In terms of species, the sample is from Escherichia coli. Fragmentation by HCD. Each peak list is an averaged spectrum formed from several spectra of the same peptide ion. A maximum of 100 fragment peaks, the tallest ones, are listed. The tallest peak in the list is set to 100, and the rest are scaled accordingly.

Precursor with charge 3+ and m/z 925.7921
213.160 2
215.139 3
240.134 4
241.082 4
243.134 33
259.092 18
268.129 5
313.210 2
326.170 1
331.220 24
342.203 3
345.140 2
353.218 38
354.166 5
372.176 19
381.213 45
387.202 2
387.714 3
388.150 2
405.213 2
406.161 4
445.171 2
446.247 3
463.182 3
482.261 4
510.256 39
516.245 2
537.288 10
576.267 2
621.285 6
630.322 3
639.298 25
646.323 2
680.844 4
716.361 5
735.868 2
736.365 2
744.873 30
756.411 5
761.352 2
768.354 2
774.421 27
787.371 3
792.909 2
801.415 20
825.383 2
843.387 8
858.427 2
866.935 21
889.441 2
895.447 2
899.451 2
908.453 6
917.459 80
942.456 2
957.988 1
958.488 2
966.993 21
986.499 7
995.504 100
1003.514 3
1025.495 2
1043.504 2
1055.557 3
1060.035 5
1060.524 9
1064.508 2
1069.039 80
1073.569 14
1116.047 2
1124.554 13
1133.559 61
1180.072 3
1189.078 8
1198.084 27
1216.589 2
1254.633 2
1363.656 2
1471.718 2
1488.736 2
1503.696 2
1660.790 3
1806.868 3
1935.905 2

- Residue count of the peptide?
  26 residues.

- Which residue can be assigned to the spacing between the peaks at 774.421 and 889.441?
  The step is 115.020; aspartate (D) has residue mass 115.027 and matches it.

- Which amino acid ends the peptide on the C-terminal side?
  R = arginine.

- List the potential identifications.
  Q[-17.0265]GVLEEFGVTMIGATADAIDKAEDRR, probability 0.99

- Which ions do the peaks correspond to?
  213.160,internal-VL
215.139,internal-LE-CO
240.134,a3
241.082,internal-EE-H2O
243.134,internal-LE
259.092,internal-EE
268.129,b3
313.210,y2-H2O
331.220,y2
342.203,internal-VLE
353.218,a4
354.166,internal-LEE-H2O
372.176,internal-LEE
381.213,b4
387.714,y6++
388.150,internal-EEF-H2O
405.213,internal-FGVT
406.161,internal-EEF
446.247,y3
463.182,internal-EEFG
482.261,a5
510.256,b5
537.288,y9++
621.285,b6-H2O
630.322,y11++
639.298,b6
646.323,y5
680.844,y12++
716.361,y13++
735.868,y14-H2O++
736.365,y14-NH3++
744.873,y14++
756.411,y6-H2O
768.354,b7-H2O
774.421,y6
792.909,y15-NH3++
801.415,y15++
825.383,b8-H2O
843.387,b8
858.427,y16-NH3++
866.935,y16++
889.441,y7
908.453,y17-H2O++
917.459,y17++
942.456,b9
957.988,y18-H2O++
958.488,y18-NH3++
966.993,y18++
986.499,y19-H2O++
995.504,y19++
1025.495,b10-H2O
1043.504,b10
1055.557,y9-H2O
1060.035,y20-H2O++
1060.524,y20-NH3++
1069.039,y20++
1073.569,y9
1124.554,y21-H2O++
1133.559,y21++
1189.078,y22-H2O++
1198.084,y22++
1254.633,y23++
1471.718,y14-NH3
1488.736,y14